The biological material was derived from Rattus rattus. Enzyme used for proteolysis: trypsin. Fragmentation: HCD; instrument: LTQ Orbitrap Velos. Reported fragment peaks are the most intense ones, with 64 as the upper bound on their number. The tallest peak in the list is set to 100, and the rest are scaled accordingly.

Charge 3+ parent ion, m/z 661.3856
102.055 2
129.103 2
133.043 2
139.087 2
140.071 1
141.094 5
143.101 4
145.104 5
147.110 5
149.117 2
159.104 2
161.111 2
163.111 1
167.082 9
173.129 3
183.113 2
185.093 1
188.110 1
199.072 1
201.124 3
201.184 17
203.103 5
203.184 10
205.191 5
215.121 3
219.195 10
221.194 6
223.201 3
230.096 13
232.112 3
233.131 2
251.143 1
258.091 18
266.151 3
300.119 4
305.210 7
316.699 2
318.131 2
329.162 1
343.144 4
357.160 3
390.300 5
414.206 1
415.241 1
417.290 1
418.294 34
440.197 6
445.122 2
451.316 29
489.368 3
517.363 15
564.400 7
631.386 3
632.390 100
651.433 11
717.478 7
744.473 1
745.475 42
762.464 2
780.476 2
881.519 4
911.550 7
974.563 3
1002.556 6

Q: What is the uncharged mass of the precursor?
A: Neutral mass: 1981.135 Da; formula: (m/z − 1.00728) × 3.

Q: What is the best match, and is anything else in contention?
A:
- (+304.21)-LVDLPC(+57.02)VTESLK(+304.21)	99%

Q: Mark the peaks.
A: 632.39 -> b3, 745.48 -> b4, 418.29 -> b1, 451.32 -> y1, 258.09 -> internal PC(+57.02), 517.36 -> b2, 230.10 -> internal PC(+57.02)-CO, 651.43 -> y3, 305.21 -> tag ion, 564.40 -> y2, 717.48 -> a4, 1002.56 -> b6, 390.30 -> a1, 300.12 -> internal TES-H2O, 881.52 -> y5, 357.16 -> internal PC(+57.02)V, 173.13 -> internal VT-CO, 201.12 -> internal VT, 489.37 -> a2, 974.56 -> a6, 133.04 -> imm. C(cam), 780.48 -> y4, 183.11 -> internal VT-H2O, 102.06 -> imm. E, 762.46 -> y4-H2O, 318.13 -> internal TES

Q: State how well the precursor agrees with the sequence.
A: The error is -1.5 ppm relative to the theoretical m/z of 661.3866.